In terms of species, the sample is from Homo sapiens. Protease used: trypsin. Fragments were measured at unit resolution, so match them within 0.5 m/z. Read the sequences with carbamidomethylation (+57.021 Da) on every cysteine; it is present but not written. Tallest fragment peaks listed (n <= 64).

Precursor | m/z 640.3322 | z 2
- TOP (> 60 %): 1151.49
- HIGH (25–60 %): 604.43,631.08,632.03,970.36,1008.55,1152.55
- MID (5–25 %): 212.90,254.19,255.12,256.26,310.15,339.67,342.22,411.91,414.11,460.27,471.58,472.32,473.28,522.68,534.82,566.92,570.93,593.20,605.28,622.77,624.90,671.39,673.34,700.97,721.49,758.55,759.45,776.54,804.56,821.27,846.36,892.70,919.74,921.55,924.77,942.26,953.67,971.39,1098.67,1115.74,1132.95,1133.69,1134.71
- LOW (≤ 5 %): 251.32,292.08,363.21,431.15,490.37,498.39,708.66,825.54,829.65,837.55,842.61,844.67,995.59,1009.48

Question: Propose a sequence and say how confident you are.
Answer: KE(me)SYSVYVYK
Reliability: 0.90
Other possibilities: nothing close

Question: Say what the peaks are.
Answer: 310.15 y2 +YK | 671.39 y5 +VYV | 758.55 y6 +S | 921.55 y7 +Y | 1008.55 y8 +S | 1151.49 y9 +E(me) | 970.36 b8 | 1133.69 b9 +Y | 254.19 b2-H2O | 342.22 b3-NH3 | 631.08 p-H2O^2 | 759.45 y6 M+1 | 971.39 b8 M+1 | 1009.48 y8 M+1 | 1152.55 y9 M+1

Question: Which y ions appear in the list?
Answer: y2, y5, y6, y7, y8 and y9.